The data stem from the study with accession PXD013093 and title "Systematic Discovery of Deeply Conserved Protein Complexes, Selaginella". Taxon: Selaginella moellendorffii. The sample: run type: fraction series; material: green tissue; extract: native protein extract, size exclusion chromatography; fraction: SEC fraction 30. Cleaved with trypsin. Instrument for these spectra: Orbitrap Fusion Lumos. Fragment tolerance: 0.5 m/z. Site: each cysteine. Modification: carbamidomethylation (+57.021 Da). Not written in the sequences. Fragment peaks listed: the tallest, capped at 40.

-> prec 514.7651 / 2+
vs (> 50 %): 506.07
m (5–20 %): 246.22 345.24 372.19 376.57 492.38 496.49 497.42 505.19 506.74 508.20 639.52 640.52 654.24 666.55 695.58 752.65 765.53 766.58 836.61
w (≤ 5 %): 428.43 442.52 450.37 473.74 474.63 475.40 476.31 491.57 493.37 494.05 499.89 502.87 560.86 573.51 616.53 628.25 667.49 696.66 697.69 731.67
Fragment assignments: 506.07 precursor-H2O(2+), 639.52 y5, 492.38 y4, 765.53 b6-H2O, 246.22 y2, 372.19 b3-H2O, 836.61 b7-H2O, 640.52 y5 iso1, 766.58 b6-H2O iso1, 345.24 y3, 493.37 y4 iso1
Best match: EFIM[+15.9949]FVAR
Probability: 99%
Modifications: oxidation on M4
Chemical formula: C48H73N11O12S
Precursor error: -0.4 ppm
Bonds covered: 4 of 7
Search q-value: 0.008
Taxon: Selaginella moellendorffii